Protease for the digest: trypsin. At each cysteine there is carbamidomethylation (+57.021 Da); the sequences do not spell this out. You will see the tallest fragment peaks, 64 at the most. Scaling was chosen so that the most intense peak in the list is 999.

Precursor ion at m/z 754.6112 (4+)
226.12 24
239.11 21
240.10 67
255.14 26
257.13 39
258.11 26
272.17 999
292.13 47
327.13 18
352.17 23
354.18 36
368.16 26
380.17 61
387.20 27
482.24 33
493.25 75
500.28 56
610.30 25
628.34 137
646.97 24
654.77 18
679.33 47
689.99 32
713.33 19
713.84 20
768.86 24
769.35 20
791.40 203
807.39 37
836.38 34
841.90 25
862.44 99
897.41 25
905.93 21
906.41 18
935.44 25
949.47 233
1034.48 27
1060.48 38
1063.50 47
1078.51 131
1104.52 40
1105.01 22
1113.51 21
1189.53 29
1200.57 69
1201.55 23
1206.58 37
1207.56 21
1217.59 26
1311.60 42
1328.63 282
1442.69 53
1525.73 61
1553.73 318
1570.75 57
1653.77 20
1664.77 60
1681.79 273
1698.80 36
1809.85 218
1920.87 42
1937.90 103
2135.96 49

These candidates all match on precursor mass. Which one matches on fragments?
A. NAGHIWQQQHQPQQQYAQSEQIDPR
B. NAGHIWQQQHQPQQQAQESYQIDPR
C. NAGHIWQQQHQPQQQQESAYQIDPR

C, sequence NAGHIWQQQHQPQQQQESAYQIDPR. Matched b and y ion counts: 18 for A, 19 for B and 22 for C.

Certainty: very strong
Explained peaks:
y2	272.17
b13	1553.73
b11	1328.63
b14	1681.79
y8	949.47
b15	1809.85
y6	791.40
y5	628.34
y9	1078.51
b16	1937.90
y7	862.44
b5	493.25
b10	1200.57
internal-QE-H2O	240.10
a13	1525.73
b4	380.17
b14-NH3	1664.77
y4	500.28
y24-NH3²⁺	1442.69
b18-H2O	2135.96
internal-YQ	292.13
b6	679.33
b9	1063.50
b16-NH3	1920.87
b11-NH3	1311.60
internal-QQ	257.13
b7	807.39
y10	1206.58
internal-QPQ	354.18
internal-QPQQ	482.24
y10-NH3	1189.53
y3	387.20
y2-NH3	255.14
internal-QE	258.11
b8	935.44
internal-QP	226.12
b13-NH3²⁺	768.86
a4	352.17
y18²⁺	1105.01